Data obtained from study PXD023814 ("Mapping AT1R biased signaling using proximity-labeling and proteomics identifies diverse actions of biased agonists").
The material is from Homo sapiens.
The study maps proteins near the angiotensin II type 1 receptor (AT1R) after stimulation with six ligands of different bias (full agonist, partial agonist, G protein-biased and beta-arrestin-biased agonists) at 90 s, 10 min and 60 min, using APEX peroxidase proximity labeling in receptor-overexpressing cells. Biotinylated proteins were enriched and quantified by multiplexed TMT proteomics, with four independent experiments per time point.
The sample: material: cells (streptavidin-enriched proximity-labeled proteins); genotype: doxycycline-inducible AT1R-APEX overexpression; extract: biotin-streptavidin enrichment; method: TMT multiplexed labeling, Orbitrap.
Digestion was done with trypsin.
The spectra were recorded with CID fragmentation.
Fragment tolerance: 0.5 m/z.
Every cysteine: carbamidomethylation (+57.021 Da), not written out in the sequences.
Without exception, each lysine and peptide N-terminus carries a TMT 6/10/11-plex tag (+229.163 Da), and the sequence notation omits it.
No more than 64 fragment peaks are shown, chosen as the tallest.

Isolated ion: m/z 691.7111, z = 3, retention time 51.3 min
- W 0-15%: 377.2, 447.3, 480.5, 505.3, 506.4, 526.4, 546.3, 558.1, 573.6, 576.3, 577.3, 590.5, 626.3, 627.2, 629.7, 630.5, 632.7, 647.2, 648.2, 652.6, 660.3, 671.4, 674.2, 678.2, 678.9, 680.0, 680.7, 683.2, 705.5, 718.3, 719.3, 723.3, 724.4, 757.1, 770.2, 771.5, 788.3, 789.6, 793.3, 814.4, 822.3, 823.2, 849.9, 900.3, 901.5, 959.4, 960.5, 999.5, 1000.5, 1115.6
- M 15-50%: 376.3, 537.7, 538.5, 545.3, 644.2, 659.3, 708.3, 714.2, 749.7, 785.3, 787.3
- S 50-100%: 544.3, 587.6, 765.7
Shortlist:
1. IGCYVHDVIQDPAK (confidence 0.99)
Mods: only the fixed ones
Calculated mass: 2072.1130 Da
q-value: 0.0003
Species: Homo sapiens
Measured neutral mass: 2072.111 Da
Order taken from the database: I1-C3
Fragment ions: 376.3 -> y1, 377.2 -> y1 iso1, 447.3 -> y2, 505.3 -> y11 3+, 537.7 -> b7 2+, 544.3 -> y3, 545.3 -> y3 iso1, 587.6 -> b8 2+, 644.2 -> b9 2+, 659.3 -> y4, 660.3 -> y4 iso1, 708.3 -> b10 2+, 723.3 -> b4, 765.7 -> b11 2+, 787.3 -> y5, 822.3 -> b5, 900.3 -> y6, 959.4 -> b6, 960.5 -> b6 iso1, 999.5 -> y7